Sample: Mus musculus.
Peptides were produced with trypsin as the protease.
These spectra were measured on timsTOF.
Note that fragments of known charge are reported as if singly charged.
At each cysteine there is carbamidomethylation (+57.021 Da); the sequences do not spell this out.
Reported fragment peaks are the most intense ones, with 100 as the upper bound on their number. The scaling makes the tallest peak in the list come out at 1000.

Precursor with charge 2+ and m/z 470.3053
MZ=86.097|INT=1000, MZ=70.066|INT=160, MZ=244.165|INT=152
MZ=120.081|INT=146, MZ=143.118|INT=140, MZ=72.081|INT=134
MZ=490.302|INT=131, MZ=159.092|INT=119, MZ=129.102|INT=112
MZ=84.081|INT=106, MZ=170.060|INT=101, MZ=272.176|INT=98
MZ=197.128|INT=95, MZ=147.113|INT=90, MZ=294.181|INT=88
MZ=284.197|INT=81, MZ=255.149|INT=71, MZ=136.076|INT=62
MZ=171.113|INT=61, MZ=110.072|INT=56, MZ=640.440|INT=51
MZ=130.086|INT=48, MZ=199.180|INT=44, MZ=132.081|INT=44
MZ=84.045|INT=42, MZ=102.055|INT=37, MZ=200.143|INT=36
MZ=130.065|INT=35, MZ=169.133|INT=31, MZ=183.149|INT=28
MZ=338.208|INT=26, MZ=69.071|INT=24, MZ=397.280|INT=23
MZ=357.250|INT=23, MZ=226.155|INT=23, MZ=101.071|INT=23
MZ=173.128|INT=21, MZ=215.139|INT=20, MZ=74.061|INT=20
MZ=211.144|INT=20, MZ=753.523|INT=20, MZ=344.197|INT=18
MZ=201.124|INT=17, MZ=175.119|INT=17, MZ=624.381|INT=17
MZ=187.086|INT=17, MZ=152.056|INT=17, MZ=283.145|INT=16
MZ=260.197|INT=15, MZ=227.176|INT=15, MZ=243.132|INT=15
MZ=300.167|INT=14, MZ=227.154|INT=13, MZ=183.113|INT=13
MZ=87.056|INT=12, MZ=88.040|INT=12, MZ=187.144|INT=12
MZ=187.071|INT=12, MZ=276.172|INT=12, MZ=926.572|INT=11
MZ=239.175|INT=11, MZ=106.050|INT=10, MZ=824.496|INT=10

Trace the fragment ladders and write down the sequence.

A neutral mass of 938.596 Da follows from the precursor at m/z 470.3053 with charge 2+.

y ions: C-terminus first, starting mass water plus a proton (19.018):
y1 147.113: +128.095 = K
y2 244.165: +97.052 = P
y3 357.250: +113.085 = L/I
y? 640.440: +283.190 = an open gap
y? 753.523: +113.083 = L/I
Delta mass, final y ion to intact peptide (MH+): 186.08 = W

From these steps alone: WL[gap 283.190]LPK. L is written for L/I.

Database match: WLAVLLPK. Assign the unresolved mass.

283.190: AVL, 283.190 by calculation
Its calculated mass is 938.595 Da, and the precursor gives 938.596.

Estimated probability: 98%
Peak labels: P immonium (70.066); V immonium (72.081); K-NH3 immonium (84.081); L/I immonium (86.097); y1-H2O (129.102); y1-NH3 (130.086); internal AV-CO (143.118); y1 (147.113); W immonium (159.092); internal AV (171.113); internal LP-CO (183.149); internal LL-CO (199.180); internal LP (211.144); y2-H2O (226.155); y4-NH3^2 (227.154); internal LL (227.176); y2 (244.165); a2 (272.176); internal LAV (284.197); b2 (300.167); y3 (357.250); internal LAVL (397.280); y6 (640.440); y7 (753.523)